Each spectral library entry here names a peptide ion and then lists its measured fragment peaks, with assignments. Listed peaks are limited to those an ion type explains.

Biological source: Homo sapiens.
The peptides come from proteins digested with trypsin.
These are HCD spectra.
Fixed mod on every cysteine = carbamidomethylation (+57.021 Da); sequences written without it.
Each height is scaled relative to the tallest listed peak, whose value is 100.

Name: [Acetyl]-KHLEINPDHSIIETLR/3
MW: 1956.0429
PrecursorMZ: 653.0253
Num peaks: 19
143.118 32 a1
171.113 19 b1
175.119 30 y1
280.177 14 a2
291.146 12 b2-17
308.172 100 b2
325.188 9 internal INP
389.250 14 y3
421.256 18 b3
518.293 13 y4
550.301 19 b4
631.379 39 y5
663.380 14 b5
744.464 31 y6
777.426 26 b6
831.493 66 y7
968.550 26 y8
989.505 23 b8
1180.640 20 y10
P(correct): 99%

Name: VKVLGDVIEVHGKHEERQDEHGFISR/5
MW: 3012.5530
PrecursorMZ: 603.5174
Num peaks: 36
175.118 14 y1
185.164 69 internal VL-28
213.159 19 internal VL
228.170 54 b2
272.124 27 internal GDV
286.139 23 internal LGD
309.228 11 b3-18
327.238 29 b3
341.253 9 internal KVL
375.233 11 y3
385.207 25 internal VLGD
423.215 12 y7(2+)
522.302 9 y4
547.254 15 y13(3+)
579.323 33 y5
608.962 23 y15(3+)
612.370 15 b6
654.647 77 y16(3+)
687.330 16 y11(2+)
687.669 33 y17(3+)
711.439 10 b7
730.684 39 y18(3+)
751.852 12 y12(2+)
768.378 54 y19(3+)
801.401 20 y20(3+)
801.734 33 y20(3+)+i
820.377 27 y13(2+)
839.745 33 y21(3+)
845.431 12 y7
858.750 100 y22(3+)
884.425 16 y14(2+)
896.445 24 y23(3+)
912.938 60 y15(2+)
981.467 58 y16(2+)
1031.000 21 y17(2+)
1095.520 36 y18(2+)
P(correct): 99%